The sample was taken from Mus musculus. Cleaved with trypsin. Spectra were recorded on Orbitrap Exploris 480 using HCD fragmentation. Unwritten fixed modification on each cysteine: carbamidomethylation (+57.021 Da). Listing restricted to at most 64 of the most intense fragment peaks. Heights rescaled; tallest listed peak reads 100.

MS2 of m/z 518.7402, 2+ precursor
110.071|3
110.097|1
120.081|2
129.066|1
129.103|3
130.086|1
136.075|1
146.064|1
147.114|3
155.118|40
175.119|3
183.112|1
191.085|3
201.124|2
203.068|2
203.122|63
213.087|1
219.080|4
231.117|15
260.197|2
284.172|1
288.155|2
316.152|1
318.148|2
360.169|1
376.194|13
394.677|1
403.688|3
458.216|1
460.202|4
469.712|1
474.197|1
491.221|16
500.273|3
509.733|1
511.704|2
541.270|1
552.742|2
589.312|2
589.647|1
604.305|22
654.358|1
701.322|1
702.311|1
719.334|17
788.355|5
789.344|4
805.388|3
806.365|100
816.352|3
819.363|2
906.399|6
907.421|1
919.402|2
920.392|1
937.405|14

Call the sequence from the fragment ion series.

Precursor: m/z 518.7402; charge: 2+; neutral mass: 1035.466 Da.

y ladder as read from the C-terminus, with water plus a proton (19.018) as the base:
y1 175.119: +156.101 = R
y3 376.194: +201.075 = a gap consistent with N + S
y4 491.221: +115.027 = D
y5 604.305: +113.084 = L/I
y6 719.334: +115.029 = a gap consistent with D
y7 806.365: +87.031 = S
y8 937.405: +131.040 = M
Mass difference, last y ion to MH+: 99.07 = V

Starting from a proton (1.007), the b series reads from the N-terminus:
b2 231.117: +230.110 = a gap consistent with E + T, or M + V
b3 318.148: +87.031 = S

So far the sequence reads VMS{115.029}LD{201.075}R, with masses in place of the unread parts. Mass does not tell L from I, so L stands for either.

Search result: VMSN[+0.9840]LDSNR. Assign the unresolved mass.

N[+0.9840] weighs 115.027, for the gap of 115.029.
SN weighs 201.075, for the gap of 201.075.
Calculated mass 1035.466 Da; observed 1035.466 Da.

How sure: 99%
Fragment annotation:
175.119,y1
376.194,y3
491.221,y4
604.305,y5
719.334,y6
360.169,y6++
806.365,y7
403.688,y7++
937.405,y8
231.117,b2
318.148,b3
474.197,y4-NH3
701.322,y6-H2O
702.311,y6-NH3
788.355,y7-H2O
789.344,y7-NH3
394.677,y7-H2O++
919.402,y8-H2O
460.202,y8-H2O++
203.122,a2
509.733,p-H2O++
191.085,int. MS-CO
203.068,int. SN[+0.9840]
219.080,int. MS
316.152,int. SN[+0.9840]L